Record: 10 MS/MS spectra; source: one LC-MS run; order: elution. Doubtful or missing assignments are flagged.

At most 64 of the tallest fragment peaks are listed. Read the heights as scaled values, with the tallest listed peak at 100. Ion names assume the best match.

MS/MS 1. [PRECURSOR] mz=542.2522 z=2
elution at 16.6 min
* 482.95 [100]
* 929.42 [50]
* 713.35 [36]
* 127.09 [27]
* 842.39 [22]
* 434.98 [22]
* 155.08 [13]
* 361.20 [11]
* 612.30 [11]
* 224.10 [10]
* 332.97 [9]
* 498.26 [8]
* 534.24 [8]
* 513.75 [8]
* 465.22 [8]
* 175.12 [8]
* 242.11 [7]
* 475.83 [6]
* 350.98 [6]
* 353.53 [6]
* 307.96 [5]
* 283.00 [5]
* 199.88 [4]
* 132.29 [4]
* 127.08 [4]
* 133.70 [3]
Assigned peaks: 127.09 (a2), 155.08 (b2), 175.12 (y1), 224.10 (b3-H2O), 242.11 (b3), 361.20 (y2), 465.22 (y7²⁺), 498.26 (y3), 513.75 (y8²⁺), 612.30 (y4), 713.35 (y5), 842.39 (y6), 929.42 (y7)
Best match: GPSETNHWR
Certainty: firm
Other possibilities: -
Species: Homo sapiens

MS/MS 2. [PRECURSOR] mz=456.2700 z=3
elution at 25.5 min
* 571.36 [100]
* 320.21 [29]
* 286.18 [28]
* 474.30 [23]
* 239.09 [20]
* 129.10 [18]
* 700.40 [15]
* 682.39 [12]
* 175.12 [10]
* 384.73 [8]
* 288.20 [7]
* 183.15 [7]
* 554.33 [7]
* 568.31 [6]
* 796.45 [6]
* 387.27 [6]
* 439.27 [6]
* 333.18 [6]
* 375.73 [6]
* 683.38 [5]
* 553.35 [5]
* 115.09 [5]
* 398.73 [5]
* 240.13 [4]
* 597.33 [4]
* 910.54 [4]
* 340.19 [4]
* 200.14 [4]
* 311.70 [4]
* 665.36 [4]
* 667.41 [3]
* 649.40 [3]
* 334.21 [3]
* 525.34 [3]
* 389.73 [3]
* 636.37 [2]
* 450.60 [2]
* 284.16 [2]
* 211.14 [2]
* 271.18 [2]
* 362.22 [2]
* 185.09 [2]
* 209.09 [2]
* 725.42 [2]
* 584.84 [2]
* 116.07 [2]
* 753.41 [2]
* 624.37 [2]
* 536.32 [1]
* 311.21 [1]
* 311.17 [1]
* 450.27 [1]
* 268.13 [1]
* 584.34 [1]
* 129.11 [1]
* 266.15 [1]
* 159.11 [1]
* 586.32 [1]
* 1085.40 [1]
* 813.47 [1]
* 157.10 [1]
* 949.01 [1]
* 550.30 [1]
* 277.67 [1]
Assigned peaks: 157.10 (internal PS-CO), 175.12 (y1), 183.15 (internal PI-CO), 185.09 (internal PS), 200.14 (b2), 211.14 (internal PI), 266.15 (internal PSV-H2O), 271.18 (y2-NH3), 277.67 (b5²⁺), 284.16 (internal PSV), 286.18 (y5²⁺), 288.20 (y2), 311.21 (b3-NH3), 334.21 (b6²⁺), 340.19 (internal EPI), 387.27 (y3), 389.73 (b7-H2O²⁺), 398.73 (b7²⁺), 439.27 (b4-H2O), 450.27 (parent-H2O³⁺), 450.60 (parent-NH3³⁺), 474.30 (y4), 536.32 (b5-H2O), 553.35 (y5-H2O), 554.33 (b5), 571.36 (y5), 584.34 (y10²⁺), 584.84 (y10²⁺ 13C), 649.40 (b6-H2O), 667.41 (b6), 682.39 (y6-H2O), 700.40 (y6), 796.45 (b7), 910.54 (y8)
Best match: AKKEPIQ(+0.98)PSVLR
Certainty: good
Other possibilities: -
Species: Homo sapiens

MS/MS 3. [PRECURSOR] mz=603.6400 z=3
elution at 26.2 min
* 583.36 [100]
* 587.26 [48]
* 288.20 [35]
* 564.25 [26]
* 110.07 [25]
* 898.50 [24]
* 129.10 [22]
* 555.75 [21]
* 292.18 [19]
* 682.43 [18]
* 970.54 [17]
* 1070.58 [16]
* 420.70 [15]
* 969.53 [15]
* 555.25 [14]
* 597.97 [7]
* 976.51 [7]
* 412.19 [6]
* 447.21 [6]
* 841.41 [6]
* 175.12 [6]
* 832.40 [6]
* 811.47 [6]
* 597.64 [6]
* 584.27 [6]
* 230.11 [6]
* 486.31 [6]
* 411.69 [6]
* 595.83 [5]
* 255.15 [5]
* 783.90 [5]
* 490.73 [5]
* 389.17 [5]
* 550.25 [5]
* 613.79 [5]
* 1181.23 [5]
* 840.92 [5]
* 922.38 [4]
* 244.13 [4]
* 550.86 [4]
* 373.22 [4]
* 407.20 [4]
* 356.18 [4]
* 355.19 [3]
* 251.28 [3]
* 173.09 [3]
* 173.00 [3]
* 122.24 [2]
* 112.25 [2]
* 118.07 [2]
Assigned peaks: 110.07 (imm(H)), 173.09 (internal TA), 175.12 (y1), 244.13 (b2), 255.15 (y2-NH3), 292.18 (y5²⁺), 373.22 (y3), 389.17 (internal TASE), 411.69 (b8-H2O²⁺), 412.19 (b8-NH3²⁺), 420.70 (b8²⁺), 447.21 (b9-H2O²⁺), 486.31 (y4), 490.73 (b10-H2O²⁺), 555.25 (b11-H2O²⁺), 555.75 (b11-NH3²⁺), 564.25 (b11²⁺), 583.36 (y5), 584.27 (b6-H2O), 597.64 (parent-H2O³⁺), 597.97 (parent-NH3³⁺), 613.79 (b12²⁺), 682.43 (y6), 811.47 (y7), 832.40 (y16-NH3²⁺), 840.92 (y16²⁺), 898.50 (y8), 969.53 (y9), 970.54 (y9 13C), 1070.58 (y10)
Best match: KDGDSVHTASEVPLTPR
Certainty: good
Other possibilities: -
Species: Homo sapiens

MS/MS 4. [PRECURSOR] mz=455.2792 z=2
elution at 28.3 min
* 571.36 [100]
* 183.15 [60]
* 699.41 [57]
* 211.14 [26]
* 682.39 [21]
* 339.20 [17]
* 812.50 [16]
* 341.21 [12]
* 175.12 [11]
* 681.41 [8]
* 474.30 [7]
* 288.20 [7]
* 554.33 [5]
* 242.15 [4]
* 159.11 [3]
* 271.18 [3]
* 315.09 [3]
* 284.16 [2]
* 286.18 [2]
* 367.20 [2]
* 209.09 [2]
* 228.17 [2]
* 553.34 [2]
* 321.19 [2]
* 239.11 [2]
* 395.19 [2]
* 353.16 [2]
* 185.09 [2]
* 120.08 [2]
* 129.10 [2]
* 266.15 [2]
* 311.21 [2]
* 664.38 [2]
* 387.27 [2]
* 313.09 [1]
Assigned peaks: 175.12 (y1), 183.15 (a2), 185.09 (internal PS), 211.14 (b2), 242.15 (internal IQ), 266.15 (internal PSV-H2O), 271.18 (y2-NH3), 284.16 (internal PSV), 286.18 (y5²⁺), 288.20 (y2), 311.21 (a3), 321.19 (b3-H2O), 339.20 (b3), 341.21 (y6-H2O²⁺), 387.27 (y3), 474.30 (y4), 553.34 (y5-H2O), 554.33 (y5-NH3), 571.36 (y5), 681.41 (y6-H2O), 682.39 (y6-NH3), 699.41 (y6), 812.50 (y7)
Best match: PIQPSVLR
Certainty: firm
Other possibilities: -
Species: Homo sapiens

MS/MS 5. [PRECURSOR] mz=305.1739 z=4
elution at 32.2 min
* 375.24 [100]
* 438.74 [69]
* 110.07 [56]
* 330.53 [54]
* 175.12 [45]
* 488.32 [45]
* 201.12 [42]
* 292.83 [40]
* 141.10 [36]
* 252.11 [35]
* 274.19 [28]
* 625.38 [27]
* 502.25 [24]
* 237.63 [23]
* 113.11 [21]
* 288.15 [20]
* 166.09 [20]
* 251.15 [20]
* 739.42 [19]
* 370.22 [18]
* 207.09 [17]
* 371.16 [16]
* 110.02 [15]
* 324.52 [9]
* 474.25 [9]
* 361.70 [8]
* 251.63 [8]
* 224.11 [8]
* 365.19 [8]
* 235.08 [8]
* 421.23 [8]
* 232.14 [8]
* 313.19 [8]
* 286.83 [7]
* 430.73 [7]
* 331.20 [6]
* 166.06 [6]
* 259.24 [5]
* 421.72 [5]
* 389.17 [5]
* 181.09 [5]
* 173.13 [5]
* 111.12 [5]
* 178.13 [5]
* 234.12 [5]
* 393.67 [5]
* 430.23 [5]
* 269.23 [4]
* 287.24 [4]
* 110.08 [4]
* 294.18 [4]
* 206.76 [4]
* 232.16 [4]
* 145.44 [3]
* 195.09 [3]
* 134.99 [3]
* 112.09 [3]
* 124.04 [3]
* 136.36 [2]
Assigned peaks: 110.07 (imm(H)), 112.09 (imm(R-NH3)), 175.12 (y1), 201.12 (a2), 224.11 (internal HN-CO), 251.15 (internal LH), 252.11 (internal HN), 274.19 (y2), 292.83 (y7³⁺), 313.19 (y5²⁺), 330.53 (y8³⁺), 361.70 (y6-NH3²⁺), 365.19 (internal LHN), 370.22 (y6²⁺), 375.24 (y3), 389.17 (internal HNH), 430.23 (y7-NH3²⁺), 438.74 (y7²⁺), 488.32 (y4), 502.25 (internal LHNH), 625.38 (y5), 739.42 (y6)
Best match: DLLHNHLTVR
Certainty: firm
Other possibilities: -
Species: Homo sapiens

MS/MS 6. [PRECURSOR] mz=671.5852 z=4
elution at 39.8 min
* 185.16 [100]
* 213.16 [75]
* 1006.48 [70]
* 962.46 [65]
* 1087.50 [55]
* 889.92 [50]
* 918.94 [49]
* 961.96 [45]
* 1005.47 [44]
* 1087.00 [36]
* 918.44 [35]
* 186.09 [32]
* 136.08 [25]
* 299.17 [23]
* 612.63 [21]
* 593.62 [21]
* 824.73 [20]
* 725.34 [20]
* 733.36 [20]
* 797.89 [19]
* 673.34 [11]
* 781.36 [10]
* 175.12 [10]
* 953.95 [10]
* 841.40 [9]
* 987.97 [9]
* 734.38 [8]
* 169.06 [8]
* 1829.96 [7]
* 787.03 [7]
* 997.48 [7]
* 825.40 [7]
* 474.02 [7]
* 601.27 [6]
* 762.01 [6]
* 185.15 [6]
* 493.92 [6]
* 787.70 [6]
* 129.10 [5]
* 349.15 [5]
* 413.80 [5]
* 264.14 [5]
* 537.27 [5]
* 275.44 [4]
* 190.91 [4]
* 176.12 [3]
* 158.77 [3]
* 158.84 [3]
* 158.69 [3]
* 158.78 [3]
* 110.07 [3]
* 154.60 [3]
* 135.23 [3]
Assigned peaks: 110.07 (imm(H)), 136.08 (imm(Y)), 185.16 (a2), 186.09 (y3²⁺), 213.16 (b2), 299.17 (internal IGQ), 349.15 (internal GQY), 593.62 (y14³⁺), 612.63 (y15³⁺), 733.36 (y11²⁺), 797.89 (y12²⁺), 841.40 (y13²⁺), 889.92 (y14²⁺), 918.44 (y15²⁺), 918.94 (y15²⁺ 13C), 961.96 (y16²⁺), 962.46 (y16²⁺ 13C), 1005.47 (y17²⁺), 1087.00 (y18²⁺), 1087.50 (y18²⁺ 13C)
Best match: IVIGQYSSGPSETNHWRRMLNTH
Certainty: good
Other possibilities: -
Species: Homo sapiens

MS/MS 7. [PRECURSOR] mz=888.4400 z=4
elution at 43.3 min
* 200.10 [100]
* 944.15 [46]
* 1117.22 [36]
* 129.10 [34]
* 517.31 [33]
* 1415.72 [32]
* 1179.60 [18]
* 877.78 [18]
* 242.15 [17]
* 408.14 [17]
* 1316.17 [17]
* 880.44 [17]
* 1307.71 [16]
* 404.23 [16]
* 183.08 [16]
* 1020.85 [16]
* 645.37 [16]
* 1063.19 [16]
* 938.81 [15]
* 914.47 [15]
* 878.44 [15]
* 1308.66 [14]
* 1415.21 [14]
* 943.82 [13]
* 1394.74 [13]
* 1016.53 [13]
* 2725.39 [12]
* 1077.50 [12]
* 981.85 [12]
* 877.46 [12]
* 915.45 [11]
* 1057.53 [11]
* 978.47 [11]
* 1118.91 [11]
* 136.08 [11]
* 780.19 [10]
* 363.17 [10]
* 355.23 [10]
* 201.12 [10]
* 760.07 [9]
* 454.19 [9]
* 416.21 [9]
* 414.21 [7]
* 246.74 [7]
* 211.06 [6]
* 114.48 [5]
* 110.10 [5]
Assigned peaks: 136.08 (imm(Y))
Best match: (+42.01)-RKANEFMLNLDC(+57.02)ELHDLTEYEQNKLKTR
Certainty: tentative
Other possibilities: -

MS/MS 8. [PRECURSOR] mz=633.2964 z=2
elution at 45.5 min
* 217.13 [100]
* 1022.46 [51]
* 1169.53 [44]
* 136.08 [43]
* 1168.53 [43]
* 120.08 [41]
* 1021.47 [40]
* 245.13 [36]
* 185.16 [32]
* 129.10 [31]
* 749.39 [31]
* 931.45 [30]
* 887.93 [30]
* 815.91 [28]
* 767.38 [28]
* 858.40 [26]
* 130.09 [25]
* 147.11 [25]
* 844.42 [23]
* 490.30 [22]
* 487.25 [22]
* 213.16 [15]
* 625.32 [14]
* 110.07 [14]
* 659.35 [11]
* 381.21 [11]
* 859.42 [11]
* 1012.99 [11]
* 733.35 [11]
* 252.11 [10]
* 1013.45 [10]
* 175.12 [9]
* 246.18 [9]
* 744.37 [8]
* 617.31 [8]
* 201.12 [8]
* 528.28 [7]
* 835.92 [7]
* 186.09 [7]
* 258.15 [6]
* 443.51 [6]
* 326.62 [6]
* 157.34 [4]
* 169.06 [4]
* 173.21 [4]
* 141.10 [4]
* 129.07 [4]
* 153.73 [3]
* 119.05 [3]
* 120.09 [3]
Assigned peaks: 120.08 (imm(F)), 129.10 (y1-H2O), 130.09 (y1-NH3), 136.08 (imm(Y)), 147.11 (y1), 217.13 (a2), 245.13 (b2), 381.21 (y3), 528.28 (y4), 744.37 (y6), 858.40 (y7), 1021.47 (y8), 1168.53 (y9), 1169.53 (y9 13C)
Best match: PFYNESFSFK
Certainty: firm
Other possibilities: -
Species: Homo sapiens

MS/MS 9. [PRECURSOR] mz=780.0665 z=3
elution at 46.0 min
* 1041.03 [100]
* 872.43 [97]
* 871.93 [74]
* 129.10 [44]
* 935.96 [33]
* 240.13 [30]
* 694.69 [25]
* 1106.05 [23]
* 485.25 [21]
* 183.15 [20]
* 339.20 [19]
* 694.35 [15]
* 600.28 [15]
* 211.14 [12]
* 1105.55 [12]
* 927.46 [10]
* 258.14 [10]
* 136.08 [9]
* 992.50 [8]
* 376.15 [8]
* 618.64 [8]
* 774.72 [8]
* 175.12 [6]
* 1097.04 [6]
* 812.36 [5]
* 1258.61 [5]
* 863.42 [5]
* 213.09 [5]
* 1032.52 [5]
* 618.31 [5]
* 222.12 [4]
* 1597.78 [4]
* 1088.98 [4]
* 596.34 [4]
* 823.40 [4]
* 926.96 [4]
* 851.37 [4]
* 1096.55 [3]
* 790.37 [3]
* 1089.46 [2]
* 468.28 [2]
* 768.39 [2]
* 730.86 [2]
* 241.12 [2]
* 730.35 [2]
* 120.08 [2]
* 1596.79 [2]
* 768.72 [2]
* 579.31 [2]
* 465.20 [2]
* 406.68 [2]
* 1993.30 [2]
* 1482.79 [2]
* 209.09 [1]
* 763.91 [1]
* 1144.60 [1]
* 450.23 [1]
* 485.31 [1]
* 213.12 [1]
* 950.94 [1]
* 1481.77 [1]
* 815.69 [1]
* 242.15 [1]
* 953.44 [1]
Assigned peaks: 120.08 (imm(F)), 136.08 (imm(Y)), 183.15 (internal PI-CO), 211.14 (internal PI), 213.09 (internal PD), 240.13 (b2-H2O), 241.12 (b2-NH3), 242.15 (internal IQ), 258.14 (b2), 339.20 (internal PIQ), 468.28 (b4), 579.31 (b5-NH3), 596.34 (b5), 694.35 (y17³⁺), 694.69 (y17³⁺ 13C), 730.35 (y11²⁺), 730.86 (y11²⁺ 13C), 823.40 (y13²⁺), 863.42 (y14-NH3²⁺), 871.93 (y14²⁺), 872.43 (y14²⁺ 13C), 926.96 (y15-H2O²⁺), 935.96 (y15²⁺), 992.50 (y16²⁺), 1041.03 (y17²⁺), 1097.04 (y18-NH3²⁺), 1105.55 (y18²⁺), 1106.05 (y18²⁺ 13C)
Best match: KEPIQPSVLRRTYNPDDYF
Certainty: good
Other possibilities: -
Species: Homo sapiens

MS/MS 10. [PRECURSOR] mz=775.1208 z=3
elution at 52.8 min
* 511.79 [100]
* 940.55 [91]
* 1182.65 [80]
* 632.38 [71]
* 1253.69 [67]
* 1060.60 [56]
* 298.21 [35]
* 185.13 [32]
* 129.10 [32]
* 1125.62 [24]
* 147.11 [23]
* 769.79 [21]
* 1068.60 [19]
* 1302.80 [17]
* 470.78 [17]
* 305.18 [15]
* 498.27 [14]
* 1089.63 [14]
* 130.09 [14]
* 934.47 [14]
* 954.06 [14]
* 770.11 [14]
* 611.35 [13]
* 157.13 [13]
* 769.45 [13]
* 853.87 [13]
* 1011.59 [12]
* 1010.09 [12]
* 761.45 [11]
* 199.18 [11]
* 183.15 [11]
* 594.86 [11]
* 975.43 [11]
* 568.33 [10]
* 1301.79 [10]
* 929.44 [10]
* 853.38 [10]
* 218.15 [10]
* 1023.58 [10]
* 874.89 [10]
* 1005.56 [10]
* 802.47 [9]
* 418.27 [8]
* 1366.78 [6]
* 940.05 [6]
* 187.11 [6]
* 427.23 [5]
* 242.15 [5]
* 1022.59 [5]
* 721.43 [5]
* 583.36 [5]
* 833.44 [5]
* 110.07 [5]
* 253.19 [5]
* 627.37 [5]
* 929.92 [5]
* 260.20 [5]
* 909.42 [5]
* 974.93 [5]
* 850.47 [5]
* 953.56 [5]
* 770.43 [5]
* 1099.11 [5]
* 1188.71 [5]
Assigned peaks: 129.10 (y1-H2O), 130.09 (y1-NH3), 147.11 (y1), 218.15 (y2), 305.18 (y3), 418.27 (y4), 511.79 (b9²⁺), 568.33 (b10²⁺), 594.86 (y11²⁺), 632.38 (b11²⁺), 721.43 (y7), 769.45 (parent-NH3³⁺), 769.79 (parent-NH3³⁺ 13C), 833.44 (y8-NH3), 850.47 (y8), 953.56 (b17²⁺), 1010.09 (b18²⁺), 1022.59 (b9), 1060.60 (y10), 1188.71 (y11), 1301.79 (y12)
Best match: RRPSSPLIDIKPIEFGVLSAK
Certainty: good
Other possibilities: -
Species: Homo sapiens

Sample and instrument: Taxonomy: Homo sapiens. Fragmentation by HCD.